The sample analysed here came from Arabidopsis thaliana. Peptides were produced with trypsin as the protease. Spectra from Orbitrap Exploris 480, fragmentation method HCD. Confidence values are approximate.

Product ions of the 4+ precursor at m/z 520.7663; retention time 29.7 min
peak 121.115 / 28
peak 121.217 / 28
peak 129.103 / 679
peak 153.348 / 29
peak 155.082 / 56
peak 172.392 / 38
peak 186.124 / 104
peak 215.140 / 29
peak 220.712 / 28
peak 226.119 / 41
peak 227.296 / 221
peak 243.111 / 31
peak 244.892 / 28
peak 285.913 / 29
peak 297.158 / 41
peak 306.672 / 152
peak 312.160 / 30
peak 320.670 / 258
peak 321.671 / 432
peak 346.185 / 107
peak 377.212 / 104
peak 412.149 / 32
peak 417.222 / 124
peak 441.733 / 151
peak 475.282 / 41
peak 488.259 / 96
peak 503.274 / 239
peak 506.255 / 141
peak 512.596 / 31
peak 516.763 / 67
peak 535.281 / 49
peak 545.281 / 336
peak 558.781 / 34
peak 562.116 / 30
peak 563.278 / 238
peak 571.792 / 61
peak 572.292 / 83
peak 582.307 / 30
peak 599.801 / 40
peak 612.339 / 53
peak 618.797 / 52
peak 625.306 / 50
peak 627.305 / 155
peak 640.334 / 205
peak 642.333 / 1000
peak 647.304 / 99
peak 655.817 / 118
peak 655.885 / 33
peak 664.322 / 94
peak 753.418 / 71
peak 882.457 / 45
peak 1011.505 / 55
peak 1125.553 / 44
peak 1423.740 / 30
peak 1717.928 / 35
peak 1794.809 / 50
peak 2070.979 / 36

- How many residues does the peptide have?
  Residue count: 20.

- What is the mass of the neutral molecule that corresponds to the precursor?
  2079.036 Da. Working: subtract the proton mass 1.00728 from the m/z, then multiply by 4.

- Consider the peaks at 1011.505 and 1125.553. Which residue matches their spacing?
  The residue matching the gap of 114.048 is asparagine (N), residue mass 114.043.

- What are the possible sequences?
  RQFAHLEENQGKPGAAGGGR (99%)

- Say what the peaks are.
  y8+ 642.333, y8++ 321.671, y7+ 545.281, b5++ 320.670, b4+ 503.274, b9++ 563.278, b5+ 640.334, b10++ 627.305, b7++ 441.733, b8++ 506.255, y5+ 417.222, b11++ 655.817, y4+ 346.185, b6++ 377.212, int. GK 186.124, b11-NH3++ 647.304, y6+ 488.259, y14++ 664.322, b6+ 753.418, int. PG 155.082, b8+ 1011.505, a5+ 612.339, b10-NH3++ 618.797, y8-NH3+ 625.306, y12++ 535.281, b7+ 882.457, b9+ 1125.553, a4+ 475.282, int. PGA 226.119, int. PGAA 297.158, y13++ 599.801, int. NQ 243.111, b13+++ 512.596, b5-NH3++ 312.160